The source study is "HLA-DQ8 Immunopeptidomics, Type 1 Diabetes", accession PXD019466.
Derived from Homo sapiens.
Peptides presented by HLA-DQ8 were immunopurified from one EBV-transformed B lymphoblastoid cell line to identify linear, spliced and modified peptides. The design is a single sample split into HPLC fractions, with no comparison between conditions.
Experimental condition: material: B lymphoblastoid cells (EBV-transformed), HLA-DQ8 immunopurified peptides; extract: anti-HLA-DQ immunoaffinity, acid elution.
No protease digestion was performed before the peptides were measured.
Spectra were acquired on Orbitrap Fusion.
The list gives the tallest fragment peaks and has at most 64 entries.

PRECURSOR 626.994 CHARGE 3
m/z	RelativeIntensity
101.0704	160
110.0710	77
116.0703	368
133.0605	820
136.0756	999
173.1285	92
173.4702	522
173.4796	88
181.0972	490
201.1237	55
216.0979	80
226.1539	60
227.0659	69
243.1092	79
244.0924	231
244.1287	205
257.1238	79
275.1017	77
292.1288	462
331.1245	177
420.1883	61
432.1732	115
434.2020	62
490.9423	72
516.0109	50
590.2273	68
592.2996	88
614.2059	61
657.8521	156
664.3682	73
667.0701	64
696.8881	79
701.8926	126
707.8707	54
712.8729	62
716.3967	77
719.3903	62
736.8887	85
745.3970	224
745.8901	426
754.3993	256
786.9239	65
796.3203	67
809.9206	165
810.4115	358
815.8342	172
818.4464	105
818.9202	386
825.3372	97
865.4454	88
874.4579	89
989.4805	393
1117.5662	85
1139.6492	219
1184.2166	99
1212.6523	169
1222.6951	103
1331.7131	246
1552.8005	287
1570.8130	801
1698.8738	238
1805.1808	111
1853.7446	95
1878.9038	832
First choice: YQQQGRLDKLTVTSQN
Match confidence: 99%
Modifications: none; Chemical formula: C79H131N25O28; Explained intensity: 48%; Protein: HLA class II histocompatibility antigen gamma chain (CD74, P04233); Position in protein: 72-87; Species: Homo sapiens; Measured neutral mass: 1877.960 Da; Order not shown by the fragments: Y1-Q2, Q4-L7, L10-T11, V12-S14
Fragment annotation:
m/z 133.0605: y1
m/z 292.1288: b2
m/z 420.1883: b3
m/z 874.4579: b7
m/z 989.4805: b8
m/z 1117.5662: b9
m/z 1331.7131: b11
m/z 809.9206: b14++
m/z 243.1092: y2-H2O
m/z 244.0924: y2-NH3
m/z 331.1245: y3-NH3
m/z 432.1732: y4-NH3
m/z 1570.8130: y14-NH3
m/z 1698.8738: y15-NH3
m/z 275.1017: b2-NH3
m/z 1212.6523: b10-H2O
m/z 657.8521: b11-NH3++
m/z 865.4454: b15-NH3++
m/z 173.1285: internal TV-CO
m/z 201.1237: internal TV
m/z 216.0979: internal SQ
m/z 244.1287: internal DK
m/z 257.1238: internal QQ
m/z 101.0704: Q immonium
m/z 136.0756: Y immonium